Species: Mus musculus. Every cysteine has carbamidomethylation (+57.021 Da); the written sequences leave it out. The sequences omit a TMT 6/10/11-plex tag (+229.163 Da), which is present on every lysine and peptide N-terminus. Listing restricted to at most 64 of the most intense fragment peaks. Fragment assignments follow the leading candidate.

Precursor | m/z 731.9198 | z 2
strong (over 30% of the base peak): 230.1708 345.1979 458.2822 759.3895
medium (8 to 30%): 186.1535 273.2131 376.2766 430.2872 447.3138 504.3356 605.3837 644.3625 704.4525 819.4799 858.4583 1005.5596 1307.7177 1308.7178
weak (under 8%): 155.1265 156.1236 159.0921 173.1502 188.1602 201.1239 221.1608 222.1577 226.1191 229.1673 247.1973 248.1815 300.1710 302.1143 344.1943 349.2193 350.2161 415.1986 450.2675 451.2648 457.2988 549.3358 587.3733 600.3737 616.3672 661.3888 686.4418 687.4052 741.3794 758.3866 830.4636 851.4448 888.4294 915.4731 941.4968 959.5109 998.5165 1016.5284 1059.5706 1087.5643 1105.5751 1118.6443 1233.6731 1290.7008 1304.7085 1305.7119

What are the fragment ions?
b1 = 345.20, b4 = 759.39, cleaved tag = 230.17, b2 = 458.28, y4 = 605.38, y3 = 504.34, y5 = 704.45, a2 = 430.29, y1 = 376.28, y6 = 819.48, b5 = 858.46, b3 = 644.36, y7 = 1005.56, y2 = 447.31, a3 = 616.37, b7 = 1016.53, y8 = 1118.64, b6 = 959.51, int(WN(deam)) = 302.11, a5 = 830.46, imm(W) = 159.09, b8 = 1087.56, int(IWN(deam)) = 415.20, b6-18 = 941.50, b7-18 = 998.52, y5-18 = 686.44, b4-18 = 741.38, int(IW) = 300.17, int(VT) = 201.12, y4-18 = 587.37, a8 = 1059.57

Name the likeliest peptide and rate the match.
DIWN(deam)VTGAK
Chance of being right: 99%

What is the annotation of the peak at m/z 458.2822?
m/z 458.2822 is due to b2, that is, the first 2 residues (DI), charge 1+.

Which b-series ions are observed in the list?
b1, b2, b3, b4, b5, b6, b7 and b8.

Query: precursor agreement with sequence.
Referenced to the computed m/z of 731.9189, the error is +1.2 ppm.

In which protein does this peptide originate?
Insulin-like growth factor-binding protein 7 (Igfbp7, Q61581), residues 167 to 175.